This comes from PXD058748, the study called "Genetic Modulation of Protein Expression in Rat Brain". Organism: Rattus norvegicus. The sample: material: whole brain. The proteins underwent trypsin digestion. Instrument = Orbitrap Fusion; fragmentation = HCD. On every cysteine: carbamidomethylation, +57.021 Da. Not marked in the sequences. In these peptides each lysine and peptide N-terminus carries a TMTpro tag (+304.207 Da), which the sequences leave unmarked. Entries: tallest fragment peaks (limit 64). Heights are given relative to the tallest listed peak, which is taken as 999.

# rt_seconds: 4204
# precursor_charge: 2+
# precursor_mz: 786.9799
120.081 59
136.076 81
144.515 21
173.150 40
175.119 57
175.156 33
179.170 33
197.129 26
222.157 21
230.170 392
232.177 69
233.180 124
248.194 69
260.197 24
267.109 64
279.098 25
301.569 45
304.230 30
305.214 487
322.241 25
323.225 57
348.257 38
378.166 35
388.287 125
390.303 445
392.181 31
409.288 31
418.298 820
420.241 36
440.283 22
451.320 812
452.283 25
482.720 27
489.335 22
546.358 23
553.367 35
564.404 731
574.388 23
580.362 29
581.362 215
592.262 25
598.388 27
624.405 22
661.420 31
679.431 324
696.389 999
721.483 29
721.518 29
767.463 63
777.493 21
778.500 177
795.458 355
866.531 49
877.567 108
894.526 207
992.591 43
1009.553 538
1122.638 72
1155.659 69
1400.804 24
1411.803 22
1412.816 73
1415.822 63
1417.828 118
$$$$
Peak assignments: y1 at 451.320; y2 at 564.404; y3 at 679.431; y4 at 778.500; y5 at 877.567; y6 at 992.591; y7 at 1155.659; b1 at 418.298; b2 at 581.362; b3 at 696.389; b4 at 795.458; b5 at 894.526; b6 at 1009.553; b7 at 1122.638; y3-H2O at 661.420; a1 at 390.303; a2 at 553.367; a4 at 767.463; a5 at 866.531; int. YD at 279.098; int. YDV at 378.166; immonium Y at 136.076; cleaved tag at 305.214
Hits:
* LYDVVDIK 0.99
Monoisotopic mass: 1571.9420 Da
Cleavages seen: 7 of 7
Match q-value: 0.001
From protein: Ganglioside-induced differentiation-associated-protein 2 (Gdap2, Q66H63)
Position in protein: 409-416
Protein's organism: Rattus norvegicus
Measured neutral mass: 1571.945 Da
Order taken from the database: none